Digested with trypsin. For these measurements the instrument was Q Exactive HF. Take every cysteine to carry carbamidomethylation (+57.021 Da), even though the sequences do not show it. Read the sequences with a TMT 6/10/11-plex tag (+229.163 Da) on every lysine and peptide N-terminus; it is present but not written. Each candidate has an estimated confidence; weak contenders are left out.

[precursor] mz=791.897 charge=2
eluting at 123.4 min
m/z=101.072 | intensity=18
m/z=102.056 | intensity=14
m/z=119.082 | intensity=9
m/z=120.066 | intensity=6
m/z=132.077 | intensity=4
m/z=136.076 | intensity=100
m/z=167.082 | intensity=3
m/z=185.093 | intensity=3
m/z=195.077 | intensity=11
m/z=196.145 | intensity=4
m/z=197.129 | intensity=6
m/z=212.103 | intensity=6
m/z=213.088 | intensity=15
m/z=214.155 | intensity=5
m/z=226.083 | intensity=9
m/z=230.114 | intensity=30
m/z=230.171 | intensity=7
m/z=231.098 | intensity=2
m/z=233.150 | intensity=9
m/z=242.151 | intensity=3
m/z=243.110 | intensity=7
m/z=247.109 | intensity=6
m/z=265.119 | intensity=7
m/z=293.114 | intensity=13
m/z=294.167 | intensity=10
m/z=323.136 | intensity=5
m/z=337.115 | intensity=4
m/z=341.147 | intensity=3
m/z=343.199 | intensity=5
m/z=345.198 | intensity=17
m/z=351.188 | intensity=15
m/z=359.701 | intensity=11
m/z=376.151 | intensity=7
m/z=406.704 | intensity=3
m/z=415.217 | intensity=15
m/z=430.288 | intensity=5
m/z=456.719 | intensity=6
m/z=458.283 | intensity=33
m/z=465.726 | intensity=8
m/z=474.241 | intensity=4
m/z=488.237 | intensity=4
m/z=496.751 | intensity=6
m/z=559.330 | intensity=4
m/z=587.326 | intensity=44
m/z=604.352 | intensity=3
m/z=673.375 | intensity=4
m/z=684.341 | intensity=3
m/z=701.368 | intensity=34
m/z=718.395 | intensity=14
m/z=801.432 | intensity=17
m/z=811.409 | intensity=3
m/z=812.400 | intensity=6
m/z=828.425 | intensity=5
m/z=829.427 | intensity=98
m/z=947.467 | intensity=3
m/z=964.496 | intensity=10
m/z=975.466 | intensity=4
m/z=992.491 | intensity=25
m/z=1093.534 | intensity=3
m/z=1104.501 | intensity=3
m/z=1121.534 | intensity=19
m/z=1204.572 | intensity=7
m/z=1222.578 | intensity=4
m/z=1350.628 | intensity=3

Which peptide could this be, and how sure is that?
{"DIENQYETQIT": "99%"}

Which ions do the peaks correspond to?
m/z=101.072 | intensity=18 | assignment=immonium Q
m/z=102.056 | intensity=14 | assignment=y1-H2O
m/z=119.082 | intensity=9 | assignment=?
m/z=120.066 | intensity=6 | assignment=y1
m/z=132.077 | intensity=4 | assignment=?
m/z=136.076 | intensity=100 | assignment=immonium Y
m/z=167.082 | intensity=3 | assignment=?
m/z=185.093 | intensity=3 | assignment=?
m/z=195.077 | intensity=11 | assignment=?
m/z=196.145 | intensity=4 | assignment=?
m/z=197.129 | intensity=6 | assignment=?
m/z=212.103 | intensity=6 | assignment=internal TQ-H2O
m/z=213.088 | intensity=15 | assignment=internal ET-H2O
m/z=214.155 | intensity=5 | assignment=internal QI-CO
m/z=226.083 | intensity=9 | assignment=?
m/z=230.114 | intensity=30 | assignment=internal TQ
m/z=230.171 | intensity=7 | assignment=cleaved tag
m/z=231.098 | intensity=2 | assignment=internal ET
m/z=233.150 | intensity=9 | assignment=y2
m/z=242.151 | intensity=3 | assignment=internal QI
m/z=243.110 | intensity=7 | assignment=internal NQ
m/z=247.109 | intensity=6 | assignment=?
m/z=265.119 | intensity=7 | assignment=internal YE-CO
m/z=293.114 | intensity=13 | assignment=internal YE
m/z=294.167 | intensity=10 | assignment=?
m/z=323.136 | intensity=5 | assignment=?
m/z=337.115 | intensity=4 | assignment=?
m/z=341.147 | intensity=3 | assignment=?
m/z=343.199 | intensity=5 | assignment=y3-H2O
m/z=345.198 | intensity=17 | assignment=b1
m/z=351.188 | intensity=15 | assignment=?
m/z=359.701 | intensity=11 | assignment=?
m/z=376.151 | intensity=7 | assignment=?
m/z=406.704 | intensity=3 | assignment=?
m/z=415.217 | intensity=15 | assignment=?
m/z=430.288 | intensity=5 | assignment=a2
m/z=456.719 | intensity=6 | assignment=?
m/z=458.283 | intensity=33 | assignment=b2
m/z=465.726 | intensity=8 | assignment=?
m/z=474.241 | intensity=4 | assignment=?
m/z=488.237 | intensity=4 | assignment=?
m/z=496.751 | intensity=6 | assignment=?
m/z=559.330 | intensity=4 | assignment=a3
m/z=587.326 | intensity=44 | assignment=b3
m/z=604.352 | intensity=3 | assignment=?
m/z=673.375 | intensity=4 | assignment=a4
m/z=684.341 | intensity=3 | assignment=b4-NH3
m/z=701.368 | intensity=34 | assignment=b4
m/z=718.395 | intensity=14 | assignment=?
m/z=801.432 | intensity=17 | assignment=a5
m/z=811.409 | intensity=3 | assignment=b5-H2O
m/z=812.400 | intensity=6 | assignment=b5-NH3
m/z=828.425 | intensity=5 | assignment=?
m/z=829.427 | intensity=98 | assignment=b5
m/z=947.467 | intensity=3 | assignment=?
m/z=964.496 | intensity=10 | assignment=a6
m/z=975.466 | intensity=4 | assignment=b6-NH3
m/z=992.491 | intensity=25 | assignment=b6
m/z=1093.534 | intensity=3 | assignment=a7
m/z=1104.501 | intensity=3 | assignment=b7-NH3
m/z=1121.534 | intensity=19 | assignment=b7
m/z=1204.572 | intensity=7 | assignment=b8-H2O
m/z=1222.578 | intensity=4 | assignment=b8
m/z=1350.628 | intensity=3 | assignment=?

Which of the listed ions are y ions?
y1 and y2.